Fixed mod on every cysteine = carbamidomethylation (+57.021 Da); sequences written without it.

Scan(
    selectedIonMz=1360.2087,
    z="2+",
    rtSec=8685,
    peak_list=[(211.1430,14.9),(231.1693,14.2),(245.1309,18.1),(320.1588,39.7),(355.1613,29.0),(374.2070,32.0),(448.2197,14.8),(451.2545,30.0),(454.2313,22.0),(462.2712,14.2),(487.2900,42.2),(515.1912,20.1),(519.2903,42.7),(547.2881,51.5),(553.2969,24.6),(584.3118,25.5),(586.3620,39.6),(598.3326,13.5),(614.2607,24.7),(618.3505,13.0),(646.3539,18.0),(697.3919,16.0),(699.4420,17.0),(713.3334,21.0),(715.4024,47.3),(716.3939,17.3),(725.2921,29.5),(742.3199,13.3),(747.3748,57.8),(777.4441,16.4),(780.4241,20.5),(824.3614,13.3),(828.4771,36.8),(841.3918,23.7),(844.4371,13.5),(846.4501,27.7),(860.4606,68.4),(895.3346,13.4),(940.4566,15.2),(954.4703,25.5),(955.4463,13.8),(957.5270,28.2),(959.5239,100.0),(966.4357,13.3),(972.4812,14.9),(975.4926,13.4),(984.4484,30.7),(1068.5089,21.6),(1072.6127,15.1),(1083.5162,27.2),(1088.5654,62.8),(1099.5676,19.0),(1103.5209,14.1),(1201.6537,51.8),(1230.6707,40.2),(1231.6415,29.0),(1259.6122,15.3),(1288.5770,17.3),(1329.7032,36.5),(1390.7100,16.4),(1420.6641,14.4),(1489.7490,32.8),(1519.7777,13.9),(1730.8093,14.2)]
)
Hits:
1) LMEPIYLVEIQCPEQVVGGIYGVL - 0.99
PTMs: only the fixed ones | Formula: C125H199N27O36S2 | Mass error: +0.6 ppm | Backbone bonds with an ion: 12 of 23 | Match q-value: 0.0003 | Measured neutral mass: 2718.403 Da
Assigned peaks: 959.5239: b(8) | 860.4606: b(7) | 1088.5654: b(9) | 747.3748: b(6) | 1201.6537: b(10) | 715.4024: int. PIYLVE | 487.2900: int. PIYL | 1230.6707: y(12) | 320.1588: int. YGV | 586.3620: int. PIYLV | 1329.7032: b(11) | 1489.7490: b(12) | 374.2070: int. PIY | 451.2545: y(4) | 355.1613: int. PEQ | 584.3118: b(5) | 553.2969: int. PEQVV | 454.2313: int. PEQV | 515.1912: int. QCPE | 245.1309: b(2) | 1390.7100: y(13) | 777.4441: y(8) | 231.1693: y(2)

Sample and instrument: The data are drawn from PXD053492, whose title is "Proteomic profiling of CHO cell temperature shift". The sample was prepared from Cricetulus griseus. Sample details: strain: CHO-K1 (monoclonal antibody producing); material: cells; medium: SFM-II; treatment: temperature shift to 31 °C. The proteins had been digested by trypsin. Acquisition details: instrument Orbitrap Eclipse, fragmentation HCD.